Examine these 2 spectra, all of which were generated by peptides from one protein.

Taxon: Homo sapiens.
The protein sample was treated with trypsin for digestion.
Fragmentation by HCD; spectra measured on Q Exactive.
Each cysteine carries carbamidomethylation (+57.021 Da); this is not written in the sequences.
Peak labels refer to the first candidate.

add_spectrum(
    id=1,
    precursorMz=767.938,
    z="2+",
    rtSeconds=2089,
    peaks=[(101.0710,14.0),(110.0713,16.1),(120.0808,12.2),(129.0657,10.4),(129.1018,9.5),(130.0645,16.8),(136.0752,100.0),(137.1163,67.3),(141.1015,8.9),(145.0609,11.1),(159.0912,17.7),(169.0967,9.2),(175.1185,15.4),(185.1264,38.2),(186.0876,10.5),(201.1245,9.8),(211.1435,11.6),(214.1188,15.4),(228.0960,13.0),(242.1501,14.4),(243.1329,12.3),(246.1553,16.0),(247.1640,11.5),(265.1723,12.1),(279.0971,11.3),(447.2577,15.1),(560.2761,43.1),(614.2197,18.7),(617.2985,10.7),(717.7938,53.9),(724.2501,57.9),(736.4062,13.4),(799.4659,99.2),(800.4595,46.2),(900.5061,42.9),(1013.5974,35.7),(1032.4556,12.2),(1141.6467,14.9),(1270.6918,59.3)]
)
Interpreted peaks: imm. Q 101.0710, imm. Y 136.0752, y1 185.1264, internal QL 242.1501, b2-H2O 247.1640, b2 265.1723, y3 447.2577, b6 736.4062, y7 799.4659, y8 900.5061, y9 1013.5974, y10 1141.6467, y11 1270.6918
Peptide matches:
1. K[+8.0142]QEQLTPGVVYVR[+10.0083] (99%)

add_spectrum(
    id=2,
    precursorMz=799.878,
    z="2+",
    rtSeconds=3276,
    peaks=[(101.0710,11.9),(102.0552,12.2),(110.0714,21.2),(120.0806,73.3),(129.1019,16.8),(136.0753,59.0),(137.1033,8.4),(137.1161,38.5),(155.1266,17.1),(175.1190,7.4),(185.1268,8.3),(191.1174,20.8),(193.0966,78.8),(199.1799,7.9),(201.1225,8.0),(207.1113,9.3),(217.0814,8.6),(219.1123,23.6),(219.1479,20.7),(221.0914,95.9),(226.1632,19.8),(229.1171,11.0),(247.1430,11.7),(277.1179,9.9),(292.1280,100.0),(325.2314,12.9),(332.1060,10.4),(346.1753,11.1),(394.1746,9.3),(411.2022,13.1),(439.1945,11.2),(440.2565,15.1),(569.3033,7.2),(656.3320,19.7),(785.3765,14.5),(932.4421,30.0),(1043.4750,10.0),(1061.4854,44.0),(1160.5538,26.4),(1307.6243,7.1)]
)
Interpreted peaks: imm. E 102.0552, imm. F 120.0806, imm. Y 136.0753, y1-H2O 137.1161, y1 155.1266, internal AF-CO 191.1174, a2 193.0966, internal VE-CO 201.1225, internal ES 217.0814, internal AF 219.1123, internal FV-CO 219.1479, b2 221.0914, y2 226.1632, internal VE 229.1171, internal FV 247.1430, internal EF 277.1179, b3 292.1280, y3 325.2314, internal SED 332.1060, a4 411.2022, b4 439.1945, y4 440.2565, y5 569.3033, y6 656.3320, y7 785.3765, y8 932.4421, y9-H2O 1043.4750, y9 1061.4854, y10 1160.5538, y11 1307.6243
Peptide matches:
1. GYAFVEFESEDVAK[+8.0142] (99%)

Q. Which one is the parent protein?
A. MKI67 FHA domain-interacting nucleolar phosphoprotein (NIFK, Q9BYG3).

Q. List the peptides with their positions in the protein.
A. KQEQLTPGVVYVR (38-50), GYAFVEFESEDVAK (87-100).

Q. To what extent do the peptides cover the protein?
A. 9% of the sequence (27 out of 293 residues).